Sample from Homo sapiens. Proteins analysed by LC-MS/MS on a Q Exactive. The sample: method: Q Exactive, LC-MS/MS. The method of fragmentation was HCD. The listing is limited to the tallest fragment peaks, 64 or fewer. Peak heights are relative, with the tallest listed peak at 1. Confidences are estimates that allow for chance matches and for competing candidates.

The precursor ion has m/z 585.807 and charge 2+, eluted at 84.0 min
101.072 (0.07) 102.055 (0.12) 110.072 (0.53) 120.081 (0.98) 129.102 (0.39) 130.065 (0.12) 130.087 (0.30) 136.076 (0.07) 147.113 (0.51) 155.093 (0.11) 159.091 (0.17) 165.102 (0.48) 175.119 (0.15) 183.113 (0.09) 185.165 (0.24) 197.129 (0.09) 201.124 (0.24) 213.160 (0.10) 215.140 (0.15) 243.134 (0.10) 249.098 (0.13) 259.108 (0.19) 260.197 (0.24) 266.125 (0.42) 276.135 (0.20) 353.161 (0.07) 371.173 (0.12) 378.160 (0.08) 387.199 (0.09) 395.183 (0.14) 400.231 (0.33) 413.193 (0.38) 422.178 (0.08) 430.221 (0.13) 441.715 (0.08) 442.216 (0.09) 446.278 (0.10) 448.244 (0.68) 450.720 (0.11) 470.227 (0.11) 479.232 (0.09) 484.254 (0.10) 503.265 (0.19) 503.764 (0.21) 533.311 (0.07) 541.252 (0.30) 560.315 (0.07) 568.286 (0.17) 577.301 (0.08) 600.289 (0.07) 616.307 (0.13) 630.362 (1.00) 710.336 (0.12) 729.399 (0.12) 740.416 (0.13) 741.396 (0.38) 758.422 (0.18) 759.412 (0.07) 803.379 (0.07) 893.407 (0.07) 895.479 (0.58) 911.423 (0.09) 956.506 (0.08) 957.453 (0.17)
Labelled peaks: 101.072 imm Q, 110.072 imm H, 120.081 imm F, 129.102 y1-H2O, 130.087 y1-NH3, 147.113 y1, 159.091 imm W, 259.108 b2-NH3, 260.197 y2, 266.125 internal QH, 276.135 b2, 353.161 internal PSW-H2O, 371.173 internal PSW, 395.183 b3-H2O, 413.193 b3, 446.278 y3, 448.244 y7(2+), 484.254 internal PSWL, 503.265 y8-H2O(2+), 503.764 y8-NH3(2+), 533.311 y4, 541.252 b4, 630.362 y5, 740.416 y6-H2O, 741.396 y6-NH3, 758.422 y6, 893.407 b7-H2O, 895.479 y7, 911.423 b7
Best hit: FQHQPSWLK - 99%
PTMs: none; Calculated monoisotopic mass: 1169.5982 Da; Matched intensity: 66%; Cleavages seen: 7 of 8; Taxon: Homo sapiens; Residues the ladder does not order: F1-Q2